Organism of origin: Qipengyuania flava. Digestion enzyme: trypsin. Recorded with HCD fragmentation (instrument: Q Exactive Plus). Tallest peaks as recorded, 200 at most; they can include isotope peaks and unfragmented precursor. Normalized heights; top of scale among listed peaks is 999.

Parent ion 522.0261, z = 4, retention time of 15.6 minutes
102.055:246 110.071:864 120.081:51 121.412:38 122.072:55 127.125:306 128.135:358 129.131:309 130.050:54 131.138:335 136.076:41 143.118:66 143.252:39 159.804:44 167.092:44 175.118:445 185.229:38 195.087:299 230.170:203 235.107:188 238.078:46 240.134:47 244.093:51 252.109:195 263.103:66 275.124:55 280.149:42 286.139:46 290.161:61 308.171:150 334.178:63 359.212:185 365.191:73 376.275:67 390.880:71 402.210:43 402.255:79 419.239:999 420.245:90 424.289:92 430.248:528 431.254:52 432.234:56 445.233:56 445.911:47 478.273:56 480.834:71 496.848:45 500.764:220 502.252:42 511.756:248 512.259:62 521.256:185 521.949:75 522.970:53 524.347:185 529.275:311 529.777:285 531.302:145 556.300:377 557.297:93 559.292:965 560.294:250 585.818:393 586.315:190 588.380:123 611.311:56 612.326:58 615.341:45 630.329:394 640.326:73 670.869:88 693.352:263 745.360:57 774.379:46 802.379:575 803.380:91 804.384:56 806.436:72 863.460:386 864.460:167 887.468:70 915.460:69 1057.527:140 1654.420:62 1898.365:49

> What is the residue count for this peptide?
The peptide is 17 residues long.

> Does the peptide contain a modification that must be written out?
Yes. On the peptide: a TMT 6/10/11-plex tag on the N-terminus and deamidation on N5.

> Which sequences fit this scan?
[TMT6plex]-EAEAN[Deamidated]GILGHGLHHPFR [high, 99%]

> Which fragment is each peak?
102.055: imm(E), 110.071: imm(H), 120.081: imm(F), 127.125: reporter, 128.135: reporter, 129.131: reporter, 131.138: reporter, 167.092: int GH-CO, 175.118: y1, 195.087: int GH, 230.170: cleaved tag, 244.093: int AN[Deamidated]G, 252.109: int GHG, 275.124: int HH, 286.139: int N[Deamidated]GI, 308.171: int LGH, 334.178: y8^3+, 359.212: b1, 365.191: int LGHG, 390.880: y10^3+, 402.210: y3-NH3, 402.255: a2, 419.239: y3, 420.245: y3 isotope, 430.248: b2, 431.254: b2 isotope, 432.234: y7^2+, 445.233: int HGLH, 500.764: y8^2+, 529.275: y9^2+, 529.777: y9^2+ isotope, 531.302: a3, 556.300: y4, 559.292: b3, 560.294: b3 isotope, 585.818: y10^2+, 586.315: y10^2+ isotope, 630.329: b4, 640.326: b11^2+, 670.869: y12^2+, 693.352: y5, 745.360: b5, 774.379: a6, 802.379: b6, 803.380: b6 isotope, 804.384: b6 2nd isotope, 806.436: y6, 863.460: y7, 864.460: y7 isotope, 887.468: a7, 915.460: b7

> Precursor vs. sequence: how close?
The theoretical value, m/z 522.0261, yields a relative error of -0.1 ppm.